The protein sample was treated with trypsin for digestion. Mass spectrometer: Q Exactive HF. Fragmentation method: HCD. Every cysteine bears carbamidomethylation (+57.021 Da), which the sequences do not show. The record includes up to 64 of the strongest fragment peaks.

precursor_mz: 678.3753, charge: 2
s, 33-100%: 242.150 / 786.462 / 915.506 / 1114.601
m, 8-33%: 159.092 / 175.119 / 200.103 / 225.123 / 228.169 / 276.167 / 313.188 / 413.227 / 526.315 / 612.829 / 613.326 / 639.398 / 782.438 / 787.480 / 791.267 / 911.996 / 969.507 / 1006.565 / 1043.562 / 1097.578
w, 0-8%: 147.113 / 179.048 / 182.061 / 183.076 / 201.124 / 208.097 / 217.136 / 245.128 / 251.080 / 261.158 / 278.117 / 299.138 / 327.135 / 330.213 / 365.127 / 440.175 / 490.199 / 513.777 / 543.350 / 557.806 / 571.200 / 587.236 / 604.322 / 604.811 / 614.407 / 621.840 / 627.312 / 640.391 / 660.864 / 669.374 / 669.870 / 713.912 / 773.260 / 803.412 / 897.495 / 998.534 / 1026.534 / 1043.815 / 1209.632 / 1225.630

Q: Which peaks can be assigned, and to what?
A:
y1+: 175.119
internal QA: 200.103
b2-NH3+: 225.123
b2+: 242.150
y2+: 276.167
b3+: 313.188
y3+: 413.227
y8-NH3++: 513.777
y4+: 526.315
y9++: 557.806
y10-H2O++: 612.829
y10-NH3++: 613.326
y10++: 621.840
y5+: 639.398
prec-H2O++: 669.374
prec-NH3++: 669.870
y6+: 786.462
y7-H2O+: 897.495
y7+: 915.506
y8-NH3+: 1026.534
y8+: 1043.562
y9-NH3+: 1097.578
y9+: 1114.601
y10-NH3+: 1225.630

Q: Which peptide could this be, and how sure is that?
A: LQAQEFILHTR, 0.99